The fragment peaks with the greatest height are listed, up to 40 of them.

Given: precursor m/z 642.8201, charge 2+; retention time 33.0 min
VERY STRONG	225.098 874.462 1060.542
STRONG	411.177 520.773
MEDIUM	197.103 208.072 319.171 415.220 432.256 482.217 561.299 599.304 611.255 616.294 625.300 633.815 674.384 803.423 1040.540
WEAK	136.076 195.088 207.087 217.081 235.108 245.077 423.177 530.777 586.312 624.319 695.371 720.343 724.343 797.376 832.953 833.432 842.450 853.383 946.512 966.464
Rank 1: SHWAELEISGR 99%
Modifications: none
Elemental formula: C56H85N17O18
Calculated monoisotopic mass: 1283.6258 Da
Matched intensity: 79%
Measured neutral mass: 1283.626 Da
Order not fixed by the main ion series: S9-R11
Annotated peaks: y9 = 1060.542, b2 = 225.098, y8 = 874.462, b3 = 411.177, y7 = 803.423, y10 2+ = 599.304, p-H2O 2+ = 633.815, y6 = 674.384, b4 = 482.217, a2 = 197.103, b5 = 611.255, y5 = 561.299, y4 = 432.256, y3 = 319.171, b6 = 724.343, b7 = 853.383, y9 2+ = 530.777, b8 = 966.464, b2-H2O = 207.087

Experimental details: Sample conditions: run type: standard. Frag. method: HCD. Sample: chemically synthesised peptides.